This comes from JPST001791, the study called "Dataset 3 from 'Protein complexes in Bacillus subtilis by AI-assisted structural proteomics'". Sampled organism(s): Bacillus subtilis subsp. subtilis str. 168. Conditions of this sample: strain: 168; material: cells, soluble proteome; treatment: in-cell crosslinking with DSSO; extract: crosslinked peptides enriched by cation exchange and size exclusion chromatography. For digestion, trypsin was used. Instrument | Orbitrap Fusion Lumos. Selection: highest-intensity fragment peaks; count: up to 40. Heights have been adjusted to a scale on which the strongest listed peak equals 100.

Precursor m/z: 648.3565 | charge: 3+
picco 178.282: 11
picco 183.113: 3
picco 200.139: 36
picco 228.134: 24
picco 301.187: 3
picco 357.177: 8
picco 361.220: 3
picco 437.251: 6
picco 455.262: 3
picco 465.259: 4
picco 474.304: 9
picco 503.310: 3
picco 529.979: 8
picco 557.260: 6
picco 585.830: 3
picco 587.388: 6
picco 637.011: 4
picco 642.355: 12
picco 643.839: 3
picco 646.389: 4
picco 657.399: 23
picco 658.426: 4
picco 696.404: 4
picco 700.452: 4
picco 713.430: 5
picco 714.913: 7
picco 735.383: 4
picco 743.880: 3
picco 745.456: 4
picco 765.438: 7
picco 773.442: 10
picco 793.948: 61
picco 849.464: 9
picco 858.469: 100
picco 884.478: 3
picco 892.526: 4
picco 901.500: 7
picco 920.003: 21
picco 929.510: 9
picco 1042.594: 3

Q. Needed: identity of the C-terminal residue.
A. Arginine [R].

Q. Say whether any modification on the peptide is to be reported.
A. The answer is no.

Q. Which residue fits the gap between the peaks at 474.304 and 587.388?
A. The difference is 113.084, which corresponds to leucine or isoleucine (L/I), residue mass 113.084.

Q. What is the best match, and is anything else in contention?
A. NLEGTDIREGLSAIISVR (0.99)

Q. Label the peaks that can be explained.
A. 361.220 = y3; 474.304 = y4; 587.388 = y5; 658.426 = y6; 745.456 = y7; 657.399 = y12 2+; 714.913 = y13 2+; 765.438 = y14 2+; 793.948 = y15 2+; 858.469 = y16 2+; 228.134 = b2; 357.177 = b3; 735.383 = b14 2+; 849.464 = y16-H2O 2+; 200.139 = a2; 642.355 = parent-H2O 3+

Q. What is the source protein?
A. DNA topoisomerase 4 subunit B (parE, Q59192), residues 310 to 327.

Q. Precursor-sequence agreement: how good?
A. Against the calculated m/z of 648.3567, the error is -0.4 ppm.

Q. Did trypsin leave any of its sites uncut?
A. 1, located after R8.

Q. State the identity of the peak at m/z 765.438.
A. For m/z 765.438, the assignment is y14 2+: the last 14 residues (TDIREGLSAIISVR), charge 2+.